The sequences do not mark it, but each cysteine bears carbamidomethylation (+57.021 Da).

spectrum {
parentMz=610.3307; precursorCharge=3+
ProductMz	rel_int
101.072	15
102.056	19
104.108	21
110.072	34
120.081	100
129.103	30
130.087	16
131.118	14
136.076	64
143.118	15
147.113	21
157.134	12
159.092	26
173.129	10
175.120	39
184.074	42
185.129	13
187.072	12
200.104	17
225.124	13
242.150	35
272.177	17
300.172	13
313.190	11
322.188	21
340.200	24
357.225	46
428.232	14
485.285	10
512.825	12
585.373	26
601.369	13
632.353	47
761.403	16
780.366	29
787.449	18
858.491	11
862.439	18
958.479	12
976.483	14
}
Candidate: IQWLAQLNTEFQPAR[Methyl] (50%)
Labelled peaks:
  101.072 imm. Q
  102.056 imm. E
  120.081 imm. F
  159.092 imm. W
  225.124 b2-NH3
  242.150 b2
  313.190 LAQ internal
  340.200 y3-NH3
  357.225 y3
  428.232 b3
  485.285 y4
  632.353 y5
  761.403 y6
  862.439 y7
  958.479 y8-H2O
  976.483 y8

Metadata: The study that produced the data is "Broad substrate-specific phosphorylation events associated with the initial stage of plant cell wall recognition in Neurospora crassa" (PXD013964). The material is from Neurospora crassa. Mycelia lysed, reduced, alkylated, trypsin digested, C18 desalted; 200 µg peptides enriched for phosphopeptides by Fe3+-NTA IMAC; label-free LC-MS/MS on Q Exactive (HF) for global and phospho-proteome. Experimental condition: strain: FGSC 2489; genotype: wild type; medium: Vogel's salts, pre-grown on 2% sucrose; treatment: cellobiose; dose: 0.5%; time: 2 minute. The peptides come from proteins digested with trypsin.